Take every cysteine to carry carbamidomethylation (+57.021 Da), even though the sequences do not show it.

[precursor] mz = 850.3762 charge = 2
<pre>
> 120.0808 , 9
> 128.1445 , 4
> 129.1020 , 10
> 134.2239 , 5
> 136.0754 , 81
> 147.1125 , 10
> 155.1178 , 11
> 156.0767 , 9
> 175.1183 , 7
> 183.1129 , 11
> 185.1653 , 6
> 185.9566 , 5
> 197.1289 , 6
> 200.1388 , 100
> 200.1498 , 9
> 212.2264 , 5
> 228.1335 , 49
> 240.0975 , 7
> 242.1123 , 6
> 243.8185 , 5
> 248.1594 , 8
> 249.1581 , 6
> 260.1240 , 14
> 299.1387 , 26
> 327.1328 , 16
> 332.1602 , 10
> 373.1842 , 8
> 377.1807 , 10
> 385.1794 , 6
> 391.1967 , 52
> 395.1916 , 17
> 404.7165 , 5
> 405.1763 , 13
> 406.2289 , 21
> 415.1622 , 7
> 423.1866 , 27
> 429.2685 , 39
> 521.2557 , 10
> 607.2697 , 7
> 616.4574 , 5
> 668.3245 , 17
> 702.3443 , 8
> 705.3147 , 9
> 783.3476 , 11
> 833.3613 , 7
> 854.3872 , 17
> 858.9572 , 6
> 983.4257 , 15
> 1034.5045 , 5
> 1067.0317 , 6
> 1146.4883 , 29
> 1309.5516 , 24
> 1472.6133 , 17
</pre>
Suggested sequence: NLYYYEADFDSATK, probability 99%
Modified residues: none
Chemical formula: C78H106N16O27
Monoisotopic mass: 1698.7413 Da
Mass error: -2.0 ppm
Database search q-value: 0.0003
Protein match: Ephrin type-B receptor 2 (EPHB2, P29323)
Protein's organism: Homo sapiens
Neutral mass: 1698.738 Da
Termini: one end was not made by the enzyme
Order not fixed by the main ion series: N1-L2, S11-A12
Assigned peaks: 147.1125 y1, 248.1594 y2, 406.2289 y4, 521.2557 y5, 668.3245 y6, 783.3476 y7, 854.3872 y8, 983.4257 y9, 1146.4883 y10, 1309.5516 y11, 1472.6133 y12, 228.1335 b2, 391.1967 b3, 129.1020 y1-H2O, 373.1842 b3-H2O, 200.1388 a2, 242.1123 int(SAT-H2O), 260.1240 int(SAT), 299.1387 int(YY-CO), 327.1328 int(YY), 120.0808 imm. F, 136.0754 imm. Y

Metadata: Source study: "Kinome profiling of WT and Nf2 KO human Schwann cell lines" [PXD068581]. Origin (species): Homo sapiens. Proteins were proteolysed with trypsin. Spectra were recorded on Q Exactive HF using HCD fragmentation.